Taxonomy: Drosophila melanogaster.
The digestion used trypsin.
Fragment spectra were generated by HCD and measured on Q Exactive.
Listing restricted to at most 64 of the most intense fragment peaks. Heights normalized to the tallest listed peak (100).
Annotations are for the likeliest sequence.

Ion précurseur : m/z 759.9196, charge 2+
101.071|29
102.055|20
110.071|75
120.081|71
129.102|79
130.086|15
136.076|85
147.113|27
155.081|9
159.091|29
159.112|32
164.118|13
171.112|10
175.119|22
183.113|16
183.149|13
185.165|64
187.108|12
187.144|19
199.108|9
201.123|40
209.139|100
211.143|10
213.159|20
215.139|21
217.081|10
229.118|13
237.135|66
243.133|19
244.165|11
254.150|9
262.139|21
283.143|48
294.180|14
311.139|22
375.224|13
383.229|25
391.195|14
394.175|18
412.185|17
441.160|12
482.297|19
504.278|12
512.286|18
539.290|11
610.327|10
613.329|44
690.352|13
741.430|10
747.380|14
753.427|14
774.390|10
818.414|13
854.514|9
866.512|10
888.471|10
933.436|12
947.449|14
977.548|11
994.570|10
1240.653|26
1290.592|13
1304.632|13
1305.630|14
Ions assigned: 147.113 is y1, 262.139 is y2, 375.224 is y3, 512.286 is y4, 753.427 is y6, 866.512 is y7, 994.570 is y8, 311.139 is b2, 412.185 is b3, 129.102 is y1-H2O, 130.086 is y1-NH3, 977.548 is y8-NH3, 394.175 is b3-H2O, 283.143 is a2, 101.071 is imm(Q), 110.071 is imm(H), 120.081 is imm(F), 136.076 is imm(Y)
Ranked matches: {"FYTLQILQHLDK": "99%"}
PTMs: none
Precursor mass error: +0.3 ppm
Protein's organism: Drosophila melanogaster
Order not fixed by the main ion series: F1-Y2, L7-Q8